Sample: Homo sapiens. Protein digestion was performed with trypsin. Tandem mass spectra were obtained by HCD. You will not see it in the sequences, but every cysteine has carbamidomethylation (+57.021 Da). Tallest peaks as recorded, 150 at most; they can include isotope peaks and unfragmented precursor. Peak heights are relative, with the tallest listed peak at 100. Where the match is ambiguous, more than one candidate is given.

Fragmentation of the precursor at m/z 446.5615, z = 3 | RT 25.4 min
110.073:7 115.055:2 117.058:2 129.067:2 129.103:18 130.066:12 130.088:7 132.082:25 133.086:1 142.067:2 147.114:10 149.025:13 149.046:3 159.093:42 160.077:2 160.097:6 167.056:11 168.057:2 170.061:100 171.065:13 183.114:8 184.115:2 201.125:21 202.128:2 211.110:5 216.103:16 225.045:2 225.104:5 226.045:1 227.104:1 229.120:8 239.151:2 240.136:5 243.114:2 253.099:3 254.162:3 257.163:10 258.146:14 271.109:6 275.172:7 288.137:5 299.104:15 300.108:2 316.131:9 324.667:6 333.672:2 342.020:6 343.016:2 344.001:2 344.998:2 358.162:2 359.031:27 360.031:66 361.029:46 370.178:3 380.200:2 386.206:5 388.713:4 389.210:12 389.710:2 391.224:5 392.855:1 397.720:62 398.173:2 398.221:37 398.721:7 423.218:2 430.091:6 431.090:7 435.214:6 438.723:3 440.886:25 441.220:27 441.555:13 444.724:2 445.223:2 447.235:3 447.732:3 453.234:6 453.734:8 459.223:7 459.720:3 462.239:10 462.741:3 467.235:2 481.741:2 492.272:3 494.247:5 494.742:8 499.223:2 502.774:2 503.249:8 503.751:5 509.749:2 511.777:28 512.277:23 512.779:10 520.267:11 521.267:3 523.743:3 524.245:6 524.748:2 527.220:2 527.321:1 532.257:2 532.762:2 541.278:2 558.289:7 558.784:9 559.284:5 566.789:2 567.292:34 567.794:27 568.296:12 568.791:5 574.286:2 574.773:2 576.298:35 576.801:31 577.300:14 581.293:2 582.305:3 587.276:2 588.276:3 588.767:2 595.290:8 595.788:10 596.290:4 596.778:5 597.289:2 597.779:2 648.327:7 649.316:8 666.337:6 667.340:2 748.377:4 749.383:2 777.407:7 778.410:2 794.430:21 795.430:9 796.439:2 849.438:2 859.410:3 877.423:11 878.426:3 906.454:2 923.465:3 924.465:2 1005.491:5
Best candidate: WEVEPRHEQK, probability 99%
Mods: none; Chemical formula: C59H88N18O18; Intensity explained: 50%; Bonds covered: 7 of 9; Measured neutral mass: 1336.663 Da; Residues the ladder does not order: P5-R6, H7-E8
Fragment matches:
110.073  immonium H
129.103  y1-H2O
130.088  y1-NH3
147.114  y1
159.093  immonium W
160.097  immonium W isotope
257.163  y2-H2O
258.146  y2-NH3
275.172  y2
288.137  a2
316.131  b2
358.162  internal EVE
386.206  y3-H2O
388.713  y6-H2O²⁺
389.210  y6-NH3²⁺
389.710  y6-NH3²⁺ isotope
391.224  internal PRH
397.720  y6²⁺
398.221  y6²⁺ isotope
398.721  y6²⁺ 2nd isotope
440.886  prec-NH3³⁺
441.220  prec-NH3³⁺ isotope
441.555  prec-NH3³⁺ 2nd isotope
453.234  y7-H2O²⁺
453.734  y7-NH3²⁺
459.223  b7-NH3²⁺
462.239  y7²⁺
462.741  y7²⁺ isotope
502.774  y8-H2O²⁺
511.777  y8²⁺
512.277  y8²⁺ isotope
512.779  y8²⁺ 2nd isotope
520.267  internal EPRH
521.267  internal EPRH isotope
523.743  b8-NH3²⁺
524.245  y4-NH3
532.257  b8²⁺
532.762  b8²⁺ isotope
541.278  y4
567.292  y9-H2O²⁺
567.794  y9-H2O²⁺ isotope
568.296  y9-H2O²⁺ 2nd isotope
576.298  y9²⁺
576.801  y9²⁺ isotope
577.300  y9²⁺ 2nd isotope
587.276  b9-H2O²⁺
648.327  internal PRHEQ
777.407  y6-NH3
778.410  y6-NH3 isotope
794.430  y6
795.430  y6 isotope
796.439  y6 2nd isotope
906.454  y7-NH3
923.465  y7
924.465  y7 isotope